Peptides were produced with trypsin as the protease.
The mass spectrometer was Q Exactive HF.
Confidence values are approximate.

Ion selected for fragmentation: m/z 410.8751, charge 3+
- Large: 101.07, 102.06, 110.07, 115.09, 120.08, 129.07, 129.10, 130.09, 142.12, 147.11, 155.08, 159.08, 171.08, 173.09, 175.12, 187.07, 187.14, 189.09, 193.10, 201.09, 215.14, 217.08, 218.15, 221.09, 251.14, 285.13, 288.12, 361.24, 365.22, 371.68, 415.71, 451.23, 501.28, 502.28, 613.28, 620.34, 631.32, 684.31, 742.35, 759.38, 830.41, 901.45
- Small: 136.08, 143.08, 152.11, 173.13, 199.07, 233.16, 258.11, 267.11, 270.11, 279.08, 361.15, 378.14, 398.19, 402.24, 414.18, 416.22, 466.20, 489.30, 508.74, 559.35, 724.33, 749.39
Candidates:
1) ITDAAQEHFAK - confident, 99%
Modifications: none
Error: -0.5 ppm
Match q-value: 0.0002
Measured neutral mass: 1229.603 Da
Assigned peaks: 101.07 imm(Q) | 102.06 imm(E) | 110.07 imm(H) | 120.08 imm(F) | 129.10 y1-H2O | 130.09 y1-NH3 | 147.11 y1 | 187.14 a2 | 215.14 b2 | 218.15 y2 | 258.11 internal DAA | 270.11 internal TDA-H2O | 288.12 internal TDA | 365.22 y3 | 371.68 y6-NH3²⁺ | 414.18 internal EHF | 415.71 y7²⁺ | 451.23 y8²⁺ | 466.20 internal AQEH | 502.28 y4 | 508.74 y9²⁺ | 631.32 y5 | 742.35 y6-NH3 | 759.38 y6 | 830.41 y7 | 901.45 y8